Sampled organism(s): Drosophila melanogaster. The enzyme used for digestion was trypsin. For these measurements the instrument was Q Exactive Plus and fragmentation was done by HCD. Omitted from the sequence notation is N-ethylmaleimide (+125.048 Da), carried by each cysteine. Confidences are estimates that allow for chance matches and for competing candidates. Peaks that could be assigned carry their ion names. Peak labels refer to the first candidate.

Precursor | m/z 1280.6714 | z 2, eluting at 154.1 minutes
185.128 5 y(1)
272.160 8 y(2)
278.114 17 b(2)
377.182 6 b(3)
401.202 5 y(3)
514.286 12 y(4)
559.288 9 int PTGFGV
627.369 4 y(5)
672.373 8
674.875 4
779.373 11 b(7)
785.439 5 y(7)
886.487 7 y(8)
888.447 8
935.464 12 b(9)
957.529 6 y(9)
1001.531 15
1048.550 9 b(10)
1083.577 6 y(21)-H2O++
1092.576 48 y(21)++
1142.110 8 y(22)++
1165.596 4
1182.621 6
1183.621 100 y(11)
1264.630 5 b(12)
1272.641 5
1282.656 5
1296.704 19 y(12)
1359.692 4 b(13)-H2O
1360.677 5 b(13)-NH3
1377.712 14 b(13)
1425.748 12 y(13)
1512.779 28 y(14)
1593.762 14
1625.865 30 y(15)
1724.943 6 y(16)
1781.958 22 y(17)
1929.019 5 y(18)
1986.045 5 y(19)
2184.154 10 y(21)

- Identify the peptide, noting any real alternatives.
  - YNVPTGFGVLSEIPEATSAILESR(+10.01) (0.99)

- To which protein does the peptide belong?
  PAT complex subunit CCDC47 (Dmel\CG17593, Q9VQR9), residues 295 to 318.

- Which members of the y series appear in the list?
  y1, y2, y3, y4, y5, y7, y8, y9, y11, y12, y13, y14, y15, y16, y17, y18, y19, y21 and y22.